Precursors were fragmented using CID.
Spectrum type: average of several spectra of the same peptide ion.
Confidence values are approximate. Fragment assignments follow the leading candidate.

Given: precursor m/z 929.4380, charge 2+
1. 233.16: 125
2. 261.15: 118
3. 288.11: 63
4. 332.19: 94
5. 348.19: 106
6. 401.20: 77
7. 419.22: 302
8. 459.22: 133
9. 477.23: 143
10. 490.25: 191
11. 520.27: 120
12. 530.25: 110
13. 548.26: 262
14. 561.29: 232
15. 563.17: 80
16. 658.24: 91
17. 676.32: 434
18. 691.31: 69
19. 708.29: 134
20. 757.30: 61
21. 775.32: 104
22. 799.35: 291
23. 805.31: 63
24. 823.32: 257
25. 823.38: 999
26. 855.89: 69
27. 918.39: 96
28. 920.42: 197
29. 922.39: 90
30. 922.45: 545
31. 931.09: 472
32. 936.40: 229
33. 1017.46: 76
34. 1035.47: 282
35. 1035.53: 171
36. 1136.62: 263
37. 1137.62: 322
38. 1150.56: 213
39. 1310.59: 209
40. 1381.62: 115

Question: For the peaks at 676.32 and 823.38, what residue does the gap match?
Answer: A gap of 147.06 fits phenylalanine (F), residue mass 147.07.

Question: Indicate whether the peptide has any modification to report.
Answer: Yes, it bears carbamidomethylation on C6.

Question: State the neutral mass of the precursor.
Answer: The expression (m/z − 1.00728) × 2 evaluates to 1856.861 Da.

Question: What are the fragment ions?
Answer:
823.38 y8
922.45 y9
676.32 y7
419.22 y4
799.35 y15²⁺
1035.47 b9
548.26 b5
823.32 b7
561.29 y6
936.40 b8
1150.56 y11
1310.59 y12
920.42 prec-H2O²⁺
490.25 y5
1035.53 y10
477.23 b4
708.29 b6
459.22 b4-H2O
233.16 a2
520.27 a5
261.15 b2
1381.62 y13
530.25 b5-H2O
348.19 b3
918.39 b8-H2O
332.19 y3
401.20 int(LSEA)
1017.46 b9-H2O
691.31 y13²⁺
855.89 y16²⁺
288.11 int(SEA)
805.31 b7-H2O

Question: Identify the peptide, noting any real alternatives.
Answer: FLSEAC[Carbamidomethyl]DLVFDAASQGK (prob. 0.99)

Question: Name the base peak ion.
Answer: What appears at m/z 823.38 is y8, namely the last 8 residues (FDAASQGK), charge 1+.